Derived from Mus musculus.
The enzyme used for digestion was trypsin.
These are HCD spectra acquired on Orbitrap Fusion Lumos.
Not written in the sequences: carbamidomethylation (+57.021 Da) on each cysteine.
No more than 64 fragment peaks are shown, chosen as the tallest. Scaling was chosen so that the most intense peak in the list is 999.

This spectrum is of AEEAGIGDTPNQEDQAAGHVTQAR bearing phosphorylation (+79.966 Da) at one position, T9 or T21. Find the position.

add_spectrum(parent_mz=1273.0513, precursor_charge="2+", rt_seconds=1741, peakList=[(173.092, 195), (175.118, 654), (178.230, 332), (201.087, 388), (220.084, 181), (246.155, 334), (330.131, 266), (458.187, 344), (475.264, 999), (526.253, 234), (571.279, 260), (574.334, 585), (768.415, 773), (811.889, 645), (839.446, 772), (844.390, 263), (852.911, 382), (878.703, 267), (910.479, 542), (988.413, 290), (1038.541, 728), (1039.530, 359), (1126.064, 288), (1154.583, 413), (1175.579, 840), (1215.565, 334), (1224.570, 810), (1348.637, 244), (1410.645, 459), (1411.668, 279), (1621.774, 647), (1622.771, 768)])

It is T9, and not T21, that fits y(4) at 475.264, y(7) at 768.415 and y(8) at 839.446. Assigned site T9: AEEAGIGDT[Phospho]PNQEDQAAGHVTQAR.

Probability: 0.99
What each peak is:
173.09 → a(2)
175.12 → y(1)
201.09 → b(2)
246.16 → y(2)
330.13 → b(3)
458.19 → b(5)
475.26 → y(4)
571.28 → b(6)
574.33 → y(5)
768.42 → y(7)
839.45 → y(8)
852.91 → y(16)-H3PO4^2
910.48 → y(9)
1038.54 → y(10)
1410.65 → y(13)
1621.77 → y(15)
1622.77 → y(15) iso1